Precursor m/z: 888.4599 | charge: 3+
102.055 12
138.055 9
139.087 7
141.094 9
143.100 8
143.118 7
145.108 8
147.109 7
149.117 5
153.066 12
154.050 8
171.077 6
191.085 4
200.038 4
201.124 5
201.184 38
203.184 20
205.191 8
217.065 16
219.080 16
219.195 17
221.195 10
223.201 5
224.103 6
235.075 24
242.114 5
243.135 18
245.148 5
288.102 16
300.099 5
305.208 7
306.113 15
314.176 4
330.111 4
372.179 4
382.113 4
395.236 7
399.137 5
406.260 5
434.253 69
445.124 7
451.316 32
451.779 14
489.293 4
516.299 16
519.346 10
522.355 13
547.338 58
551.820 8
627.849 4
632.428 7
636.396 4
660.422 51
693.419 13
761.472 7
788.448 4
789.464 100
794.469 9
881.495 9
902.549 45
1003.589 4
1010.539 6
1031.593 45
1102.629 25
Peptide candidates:
- [iTRAQ8plex]-ELLELEAM[Oxidation]SM[Oxidation]AVESTGNAK[iTRAQ8plex] (99%)
Modified residues: an iTRAQ 8-plex tag on the N-terminus, oxidation on M8, oxidation on M10 and an iTRAQ 8-plex tag on K19 | Molecular formula: C98[13C]14H191N27[15N]2O40S2 | Monoisotopic mass: 2662.3655 Da | Intensity explained: 69% | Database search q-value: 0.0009 | Source protein: Major vault protein (Mvp, Q62667) | Residues: 705-723 | Order not shown by the fragments: M8-V12
Identified fragments: 451.316: y1; 522.355: y2; 636.396: y3; 693.419: y4; 794.469: y5; 881.495: y6; 1010.539: y7; 434.253: b1; 547.338: b2; 660.422: b3; 789.464: b4; 902.549: b5; 1031.593: b6; 1102.629: b7; 406.260: a1; 519.346: a2; 632.428: a3; 761.472: a4; 1003.589: a6; 191.085: internal-AM[Oxidation]-CO; 217.065: internal-M[Oxidation]S-H2O; 219.080: internal-AM[Oxidation]; 235.075: internal-M[Oxidation]S; 243.135: internal-LE; 288.102: internal-AM[Oxidation]S-H2O; 306.113: internal-AM[Oxidation]S; 372.179: internal-ELE; 382.113: internal-M[Oxidation]SM[Oxidation]; 102.055: immonium E; 305.208: tag ion

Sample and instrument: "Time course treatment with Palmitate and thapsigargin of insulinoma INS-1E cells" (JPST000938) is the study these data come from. The biological material was derived from Rattus rattus. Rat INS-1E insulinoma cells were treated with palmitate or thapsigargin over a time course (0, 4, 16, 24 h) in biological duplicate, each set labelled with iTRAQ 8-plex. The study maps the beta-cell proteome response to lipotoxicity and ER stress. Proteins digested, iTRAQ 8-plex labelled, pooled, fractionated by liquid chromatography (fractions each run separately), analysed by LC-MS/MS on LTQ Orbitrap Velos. Enzyme used for proteolysis: trypsin. Mass spectrometer: LTQ Orbitrap Velos. Fragmentation method: HCD.